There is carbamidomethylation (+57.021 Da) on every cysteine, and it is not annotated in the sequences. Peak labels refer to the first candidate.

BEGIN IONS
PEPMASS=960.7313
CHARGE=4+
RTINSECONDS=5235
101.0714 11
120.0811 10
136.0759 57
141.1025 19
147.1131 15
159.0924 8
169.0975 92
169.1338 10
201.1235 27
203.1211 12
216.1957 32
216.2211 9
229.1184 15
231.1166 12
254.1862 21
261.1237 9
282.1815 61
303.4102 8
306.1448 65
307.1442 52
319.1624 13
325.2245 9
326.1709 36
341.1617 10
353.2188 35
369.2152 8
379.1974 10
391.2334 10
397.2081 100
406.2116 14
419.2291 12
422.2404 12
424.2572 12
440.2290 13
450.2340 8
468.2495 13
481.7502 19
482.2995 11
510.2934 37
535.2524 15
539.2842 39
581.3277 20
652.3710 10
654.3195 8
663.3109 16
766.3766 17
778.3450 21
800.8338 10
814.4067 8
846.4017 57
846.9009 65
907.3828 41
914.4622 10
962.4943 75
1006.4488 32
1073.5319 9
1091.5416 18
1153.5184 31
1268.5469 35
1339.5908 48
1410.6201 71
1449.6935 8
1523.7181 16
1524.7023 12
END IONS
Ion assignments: y8 at 962.49, b3 at 306.14, imm(Y) at 136.08, y8^2 at 481.75, y6 at 766.38, b4 at 419.23, imm(Q) at 101.07, a4 at 391.23, imm(F) at 120.08, y9-NH3 at 1073.53, imm(W) at 159.09
Potential peptides:
- AAYIPGWVVDGEIQGNPPRPETTEATQPVLEDFSR 0.60

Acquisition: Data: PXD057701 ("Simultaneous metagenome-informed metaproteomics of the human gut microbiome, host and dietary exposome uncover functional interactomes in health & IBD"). Species in the dataset: Homo sapiens and Mus musculus. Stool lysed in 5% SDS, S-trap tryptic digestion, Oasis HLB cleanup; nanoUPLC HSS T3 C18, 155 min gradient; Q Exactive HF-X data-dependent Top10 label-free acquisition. For digestion, trypsin was used. Fragmentation used: HCD.